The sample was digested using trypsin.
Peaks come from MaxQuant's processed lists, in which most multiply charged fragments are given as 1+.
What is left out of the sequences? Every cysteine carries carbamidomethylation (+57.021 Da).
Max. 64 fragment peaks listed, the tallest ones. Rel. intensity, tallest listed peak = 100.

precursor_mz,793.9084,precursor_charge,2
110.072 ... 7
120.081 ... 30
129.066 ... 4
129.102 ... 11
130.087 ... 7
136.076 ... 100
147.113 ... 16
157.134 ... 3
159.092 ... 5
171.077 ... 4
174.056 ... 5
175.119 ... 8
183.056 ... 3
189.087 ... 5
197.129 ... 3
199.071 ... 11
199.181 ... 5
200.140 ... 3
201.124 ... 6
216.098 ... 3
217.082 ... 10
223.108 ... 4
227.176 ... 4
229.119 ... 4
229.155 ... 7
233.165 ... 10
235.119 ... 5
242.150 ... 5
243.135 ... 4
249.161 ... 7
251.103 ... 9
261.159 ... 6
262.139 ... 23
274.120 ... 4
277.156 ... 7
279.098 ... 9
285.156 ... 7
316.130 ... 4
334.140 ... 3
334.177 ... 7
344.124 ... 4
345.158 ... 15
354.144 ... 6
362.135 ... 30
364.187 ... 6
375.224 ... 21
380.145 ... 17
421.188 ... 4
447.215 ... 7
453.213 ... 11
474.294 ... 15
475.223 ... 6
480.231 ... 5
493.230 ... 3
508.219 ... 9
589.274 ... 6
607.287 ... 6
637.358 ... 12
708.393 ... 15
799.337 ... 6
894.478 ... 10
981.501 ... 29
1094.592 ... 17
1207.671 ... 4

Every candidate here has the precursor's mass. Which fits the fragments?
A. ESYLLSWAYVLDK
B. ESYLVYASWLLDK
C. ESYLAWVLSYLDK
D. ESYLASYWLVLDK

ESYLLSWAYVLDK, option A. b and y ions matched: 13 for A, 8 for B, 8 for C and 9 for D.

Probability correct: 99%
What each peak is:
* 129.102 = y1-H2O+
* 130.087 = y1-NH3+
* 136.076 = imm. Y
* 147.113 = y1+
* 159.092 = imm. W
* 189.087 = a2+
* 199.071 = b2-H2O+
* 199.181 = int LL-CO
* 201.124 = int LS
* 217.082 = b2+
* 223.108 = int SY-CO
* 227.176 = int LL
* 229.119 = int LD
* 249.161 = int YL-CO
* 251.103 = int SY
* 262.139 = y2+
* 274.120 = int SW
* 277.156 = int YL
* 334.177 = int AYV
* 345.158 = int SWA
* 362.135 = b3-H2O+
* 364.187 = int SYL
* 375.224 = y3+
* 380.145 = b3+
* 421.188 = int WAY
* 474.294 = y4+
* 475.223 = b4-H2O+
* 493.230 = b4+
* 508.219 = int SWAY
* 637.358 = y5+
* 708.393 = y6+
* 894.478 = y7+
* 981.501 = y8+
* 1094.592 = y9+
* 1207.671 = y10+